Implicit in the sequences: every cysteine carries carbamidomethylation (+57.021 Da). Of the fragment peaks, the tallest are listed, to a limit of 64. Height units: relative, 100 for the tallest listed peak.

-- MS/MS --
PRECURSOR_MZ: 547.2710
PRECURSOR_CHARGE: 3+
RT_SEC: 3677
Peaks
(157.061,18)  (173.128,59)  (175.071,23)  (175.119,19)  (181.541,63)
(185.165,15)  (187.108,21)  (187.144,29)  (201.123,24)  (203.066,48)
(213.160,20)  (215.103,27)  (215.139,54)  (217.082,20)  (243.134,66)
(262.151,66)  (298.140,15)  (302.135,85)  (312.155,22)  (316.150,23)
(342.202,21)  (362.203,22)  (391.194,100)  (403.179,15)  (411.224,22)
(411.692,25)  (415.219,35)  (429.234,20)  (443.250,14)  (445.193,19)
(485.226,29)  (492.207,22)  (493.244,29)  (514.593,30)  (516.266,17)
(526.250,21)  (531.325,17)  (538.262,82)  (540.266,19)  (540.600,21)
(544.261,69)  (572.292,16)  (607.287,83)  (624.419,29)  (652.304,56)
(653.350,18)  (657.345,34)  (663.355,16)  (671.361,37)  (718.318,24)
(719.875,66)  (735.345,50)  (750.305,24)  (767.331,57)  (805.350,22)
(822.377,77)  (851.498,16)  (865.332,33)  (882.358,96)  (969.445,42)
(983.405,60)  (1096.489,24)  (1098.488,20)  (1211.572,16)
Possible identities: {"VDTILEFSQNMNTK": 0.99}
PTMs: none | Theoretical neutral mass: 1638.7923 Da | Share of listed intensity explained: 30% | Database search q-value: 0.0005 | Taxon: Homo sapiens | Order not fixed by the main ion series: V1-D2, N12-K14
Fragment assignments:
187.108  a(2)
215.103  b(2)
298.140  b(3)-H2O
316.150  b(3)
362.203  y(3)
403.179  y(7)-NH3^2+
411.224  b(4)-H2O
411.692  y(7)^2+
429.234  b(4)
443.250  int(DTIL)
485.226  y(8)^2+
492.207  int(EFSQ)
493.244  y(4)
607.287  y(5)
653.350  b(6)-H2O
671.361  b(6)
718.318  y(6)-NH3
735.345  y(6)
805.350  y(7)-NH3
822.377  y(7)
969.445  y(8)
1098.488  y(9)
1211.572  y(10)

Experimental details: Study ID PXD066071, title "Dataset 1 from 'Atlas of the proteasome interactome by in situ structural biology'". Sample species: Homo sapiens. Protein digestion was performed with trypsin. Analysis was carried out on Orbitrap Eclipse.